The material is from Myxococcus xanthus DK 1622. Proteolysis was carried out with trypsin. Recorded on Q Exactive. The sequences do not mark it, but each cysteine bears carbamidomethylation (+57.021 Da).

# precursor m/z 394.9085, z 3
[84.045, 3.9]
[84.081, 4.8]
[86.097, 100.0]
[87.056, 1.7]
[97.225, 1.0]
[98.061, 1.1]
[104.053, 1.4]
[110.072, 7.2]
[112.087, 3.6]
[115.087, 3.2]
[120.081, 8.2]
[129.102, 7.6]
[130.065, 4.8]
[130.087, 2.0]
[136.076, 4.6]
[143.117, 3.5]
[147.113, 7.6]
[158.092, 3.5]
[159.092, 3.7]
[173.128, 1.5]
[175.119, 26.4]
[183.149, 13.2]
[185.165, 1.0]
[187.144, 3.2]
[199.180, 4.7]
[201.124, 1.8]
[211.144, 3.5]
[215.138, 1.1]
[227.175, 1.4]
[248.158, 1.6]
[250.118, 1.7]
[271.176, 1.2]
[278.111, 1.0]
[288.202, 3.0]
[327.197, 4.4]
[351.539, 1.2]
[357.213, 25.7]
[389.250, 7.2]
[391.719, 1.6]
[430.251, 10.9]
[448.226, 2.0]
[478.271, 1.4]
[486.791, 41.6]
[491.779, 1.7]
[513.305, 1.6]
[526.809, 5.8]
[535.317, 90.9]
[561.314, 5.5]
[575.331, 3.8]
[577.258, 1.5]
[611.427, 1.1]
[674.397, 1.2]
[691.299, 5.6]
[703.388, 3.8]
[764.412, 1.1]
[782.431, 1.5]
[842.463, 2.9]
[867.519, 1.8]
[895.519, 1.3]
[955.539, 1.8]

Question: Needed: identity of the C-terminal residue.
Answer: Arginine (R)

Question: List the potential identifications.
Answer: LPLRQWTLR
Match confidence: high

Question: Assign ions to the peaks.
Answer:
mz,ion
84.045,Q-NH3 immonium
86.097,L/I immonium
112.087,R-NH3 immonium
158.092,y1-NH3
159.092,W immonium
175.119,y1
183.149,a2
187.144,internal-TL-CO
211.144,b2
215.138,internal-TL
271.176,y2-NH3
288.202,y2
357.213,y8^3+
389.250,y3
430.251,y6^2+
486.791,y7^2+
526.809,y8-NH3^2+
535.317,y8^2+
575.331,y4
703.388,y5
782.431,internal-PLRQWT
842.463,y6-NH3
867.519,a7
895.519,b7
955.539,y7-NH3